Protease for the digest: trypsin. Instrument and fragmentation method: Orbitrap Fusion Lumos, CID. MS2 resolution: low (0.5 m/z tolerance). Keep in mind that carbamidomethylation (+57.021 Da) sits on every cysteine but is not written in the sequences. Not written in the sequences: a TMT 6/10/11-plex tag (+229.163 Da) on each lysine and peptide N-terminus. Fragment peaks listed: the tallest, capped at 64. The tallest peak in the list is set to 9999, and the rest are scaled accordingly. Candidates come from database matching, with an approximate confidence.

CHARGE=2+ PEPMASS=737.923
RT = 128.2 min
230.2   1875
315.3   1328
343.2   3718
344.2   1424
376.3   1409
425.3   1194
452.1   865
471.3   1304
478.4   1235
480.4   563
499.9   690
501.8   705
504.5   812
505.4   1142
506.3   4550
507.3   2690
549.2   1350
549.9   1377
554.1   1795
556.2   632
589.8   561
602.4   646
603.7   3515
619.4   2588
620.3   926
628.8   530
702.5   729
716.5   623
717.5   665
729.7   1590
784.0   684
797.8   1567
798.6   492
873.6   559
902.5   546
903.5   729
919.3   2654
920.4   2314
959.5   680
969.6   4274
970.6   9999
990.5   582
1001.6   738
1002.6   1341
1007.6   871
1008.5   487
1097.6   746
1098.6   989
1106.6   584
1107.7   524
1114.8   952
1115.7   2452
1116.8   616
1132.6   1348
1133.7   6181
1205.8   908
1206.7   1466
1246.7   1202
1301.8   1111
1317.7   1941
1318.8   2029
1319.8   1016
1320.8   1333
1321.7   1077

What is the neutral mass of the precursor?
Evaluating 2 × (m/z − 1.00728) gives 1473.831 Da.

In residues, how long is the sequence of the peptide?
Residues: 10.

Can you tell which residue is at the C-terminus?
Arginine, symbol R.

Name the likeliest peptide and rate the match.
{"LYPGNQVLWR": "99%"}

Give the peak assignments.
b2 = 506.3 | y8 = 969.6 | b1 = 343.2 | b3 = 603.7 | y9 = 1132.6 | a1 = 315.3 | a2 = 478.4 | b8 = 1114.8 | b8-17 = 1097.6 | b7 = 1001.6 | y4-17 = 556.2 | b6 = 902.5

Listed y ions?
y8 and y9.

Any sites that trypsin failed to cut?
Zero.

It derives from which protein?
Nuclear exosome regulator NRDE2 (NRDE2, Q9H7Z3), residues 993 to 1002.

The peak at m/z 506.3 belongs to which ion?
Peak at m/z 506.3, assigned b2: the first 2 residues (LY), charge 1+.